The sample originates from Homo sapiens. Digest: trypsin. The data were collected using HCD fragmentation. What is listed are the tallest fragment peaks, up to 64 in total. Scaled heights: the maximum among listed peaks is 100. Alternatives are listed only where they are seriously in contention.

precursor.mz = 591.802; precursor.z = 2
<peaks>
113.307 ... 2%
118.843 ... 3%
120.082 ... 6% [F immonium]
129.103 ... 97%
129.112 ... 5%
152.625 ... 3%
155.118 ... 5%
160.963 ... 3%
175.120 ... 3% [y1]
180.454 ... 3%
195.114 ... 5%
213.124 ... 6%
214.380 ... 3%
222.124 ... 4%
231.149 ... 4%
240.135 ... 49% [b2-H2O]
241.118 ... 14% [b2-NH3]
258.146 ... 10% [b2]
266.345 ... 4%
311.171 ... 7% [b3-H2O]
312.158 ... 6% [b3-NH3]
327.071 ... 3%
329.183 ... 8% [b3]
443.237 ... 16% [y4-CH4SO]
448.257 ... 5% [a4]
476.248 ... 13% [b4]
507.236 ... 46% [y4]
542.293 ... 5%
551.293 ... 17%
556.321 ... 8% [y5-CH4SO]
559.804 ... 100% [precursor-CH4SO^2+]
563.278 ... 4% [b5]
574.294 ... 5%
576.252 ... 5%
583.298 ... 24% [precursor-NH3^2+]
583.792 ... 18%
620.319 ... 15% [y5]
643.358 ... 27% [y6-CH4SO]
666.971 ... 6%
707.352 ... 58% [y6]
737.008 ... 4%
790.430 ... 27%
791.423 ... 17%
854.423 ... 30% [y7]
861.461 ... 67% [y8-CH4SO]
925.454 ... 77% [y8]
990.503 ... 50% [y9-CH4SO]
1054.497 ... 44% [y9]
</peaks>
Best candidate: KEAFSIGM[+15.9949]QR - confident
Mods: oxidation on M8; Calculated monoisotopic mass: 1181.5863 Da; Backbone bonds with an ion: 7 of 9; Residues the ladder does not order: G7-Q9